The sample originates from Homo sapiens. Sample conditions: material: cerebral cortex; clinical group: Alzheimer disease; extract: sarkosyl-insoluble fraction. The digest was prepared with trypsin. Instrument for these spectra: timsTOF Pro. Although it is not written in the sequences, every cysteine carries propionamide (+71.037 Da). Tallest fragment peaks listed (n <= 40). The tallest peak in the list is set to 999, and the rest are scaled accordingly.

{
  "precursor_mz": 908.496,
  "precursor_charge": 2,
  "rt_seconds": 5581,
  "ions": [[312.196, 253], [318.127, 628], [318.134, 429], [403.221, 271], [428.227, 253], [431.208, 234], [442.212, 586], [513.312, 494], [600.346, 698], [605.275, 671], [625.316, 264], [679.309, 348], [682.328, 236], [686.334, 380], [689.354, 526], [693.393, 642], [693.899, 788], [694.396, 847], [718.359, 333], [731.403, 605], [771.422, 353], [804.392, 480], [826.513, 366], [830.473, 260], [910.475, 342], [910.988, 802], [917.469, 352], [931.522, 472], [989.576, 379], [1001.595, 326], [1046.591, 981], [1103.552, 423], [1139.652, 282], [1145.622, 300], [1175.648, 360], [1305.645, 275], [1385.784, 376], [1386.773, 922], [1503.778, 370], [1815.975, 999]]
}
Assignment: TTDIPLEGYLLSPIQR
How sure: 0.99
Runners-up: -
Modified residues: none | Chemical formula: C82H134N20O26 | Monoisotopic mass: 1814.9778 Da | Cleavages seen: 9 of 15 | Source protein: Phosphatidylinositol 3,4,5-trisphosphate-dependent Rac exchanger 1 protein (PREX1, Q8TCU6) | Species: Homo sapiens | Order not fixed by the main ion series: T1-D3, P5-L6, P13-R16
Matched peaks:
- b3+, 318.127
- a4+, 403.221
- b4+, 431.208
- y4+, 513.312
- y5+, 600.346
- y12++, 693.393
- y12++ isotope, 693.899
- y12++ 2nd isotope, 694.396
- y7+, 826.513
- y8+, 989.576
- y9+, 1046.591
- b10+, 1103.552
- y10+, 1175.648
- y12+, 1385.784
- p+, 1815.975